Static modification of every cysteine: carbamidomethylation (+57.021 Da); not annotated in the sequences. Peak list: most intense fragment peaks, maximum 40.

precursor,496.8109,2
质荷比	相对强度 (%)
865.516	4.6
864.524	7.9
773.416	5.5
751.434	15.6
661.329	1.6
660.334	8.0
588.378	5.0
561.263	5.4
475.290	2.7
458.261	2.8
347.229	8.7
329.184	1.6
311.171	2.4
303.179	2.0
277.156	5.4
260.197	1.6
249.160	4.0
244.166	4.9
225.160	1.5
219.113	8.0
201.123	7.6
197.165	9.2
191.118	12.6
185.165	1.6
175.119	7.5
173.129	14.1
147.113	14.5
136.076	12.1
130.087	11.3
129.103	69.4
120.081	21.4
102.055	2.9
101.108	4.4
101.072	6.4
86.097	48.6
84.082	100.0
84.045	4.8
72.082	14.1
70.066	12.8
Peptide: KLYLQSLK (confidence 99%)
Modifications: none
Molecular formula: C47H81N11O12
Monoisotopic mass: 991.6066 Da
Bond coverage: 7 of 7
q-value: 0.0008
Measured neutral mass: 991.607 Da
Order taken from the database: none
Peak annotations: 84.045 immonium Q-NH3, 84.082 immonium K-NH3, 86.097 immonium L/I, 101.072 immonium Q, 101.108 a1, 129.103 y1-H2O, 130.087 y1-NH3, 136.076 immonium Y, 147.113 y1, 225.160 b2-NH3, 260.197 y2, 311.171 int(LQS-H2O), 329.184 int(LQS), 347.229 y3, 458.261 y4-NH3, 475.290 y4, 588.378 y5, 751.434 y6, 864.524 y7

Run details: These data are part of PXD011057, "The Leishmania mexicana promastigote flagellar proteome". Organism: Leishmania mexicana MHOM/GT/2001/U1103. Recorded for this sample: run type: fraction series; time: promastigote stage; material: deflagellated cell bodies; extract: detergent-soluble (1% octylglucoside supernatant); fraction: gel slice 3. Peptides were produced with trypsin as the protease. Tandem mass spectra were obtained on Q Exactive.